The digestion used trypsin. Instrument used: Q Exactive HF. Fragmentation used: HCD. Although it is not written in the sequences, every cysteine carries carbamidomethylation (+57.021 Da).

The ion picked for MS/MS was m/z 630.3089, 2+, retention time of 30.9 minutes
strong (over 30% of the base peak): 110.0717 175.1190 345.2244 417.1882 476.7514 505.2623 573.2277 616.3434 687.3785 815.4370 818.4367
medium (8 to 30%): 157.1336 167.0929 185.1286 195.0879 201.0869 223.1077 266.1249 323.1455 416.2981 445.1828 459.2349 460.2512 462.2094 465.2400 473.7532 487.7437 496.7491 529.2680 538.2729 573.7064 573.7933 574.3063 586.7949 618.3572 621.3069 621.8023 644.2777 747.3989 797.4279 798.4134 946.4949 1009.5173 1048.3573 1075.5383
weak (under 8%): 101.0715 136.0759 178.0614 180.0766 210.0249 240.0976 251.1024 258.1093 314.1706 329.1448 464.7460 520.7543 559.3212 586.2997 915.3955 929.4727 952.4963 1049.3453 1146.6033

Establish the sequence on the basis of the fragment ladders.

Neutral precursor mass: 1258.603 Da, from m/z 630.3089 at charge 2+.

Reading from the C-terminal end, the y series starts at water plus a proton (19.018):
y1 175.1190: +156.1012 = R
y3 345.2244: +170.1054 = perhaps A + V, or G + L/I (order unknown)
y4 460.2512: +115.0268 = D
y5 559.3212: +99.0700 = V
y6 616.3434: +57.0222 = G
y7 687.3785: +71.0351 = A
y8 815.4370: +128.0585 = Q
y9 952.4963: +137.0593 = H
y10 1009.5173: +57.0210 = G
Gap between the last y ion and the whole peptide (MH+): 250.09 = perhaps S + Y (order unknown)

Starting from a proton (1.007), the b series reads from the N-terminus:
b2 251.1024: +250.0951 = perhaps S + Y (order unknown)
b4 445.1828: +194.0804 = perhaps G + H (order unknown)
b6 644.2777: +199.0949 = perhaps A + Q (order unknown)
b? 915.3955: +271.1178 = perhaps D + R (order unknown)
Step from the last b ion to MH+ less water: 326.20 = unidentified residues

Putting the steps together: <250.0951>GHQAGVD<170.1054>R. This is not a full sequence.

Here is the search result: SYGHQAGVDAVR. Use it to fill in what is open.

SY accounts for the 250.0951 gap (calc. 250.095).
AV accounts for the 170.1054 gap (calc. 170.106).
Peptide mass: 1258.605 Da (calculated).

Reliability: almost certain, 99%
Peak labels: 101.0715 = imm Q | 110.0717 = imm H | 136.0759 = imm Y | 167.0929 = internal GH-CO | 175.1190 = y1 | 195.0879 = internal GH | 223.1077 = a2 | 251.1024 = b2 | 266.1249 = internal HQ | 323.1455 = internal GHQ | 345.2244 = y3 | 417.1882 = a4 | 445.1828 = b4 | 460.2512 = y4 | 476.7514 = y9++ | 496.7491 = y10-NH3++ | 505.2623 = y10++ | 559.3212 = y5 | 586.7949 = y11++ | 616.3434 = y6 | 621.3069 = precursor-H2O++ | 621.8023 = precursor-NH3++ | 644.2777 = b6 | 687.3785 = y7 | 797.4279 = y8-H2O | 798.4134 = y8-NH3 | 815.4370 = y8 | 915.3955 = b9 | 952.4963 = y9 | 1009.5173 = y10
Likely co-fragmented peptide: IAEQAESDKLR/2 at m/z 630.34, with 185.1286 = b2 | 314.1706 = b3 | 416.2981 = y3 | 618.3572 = y5 | 747.3989 = y6 | 818.4367 = y7 | 946.4949 = y8 | 1075.5383 = y9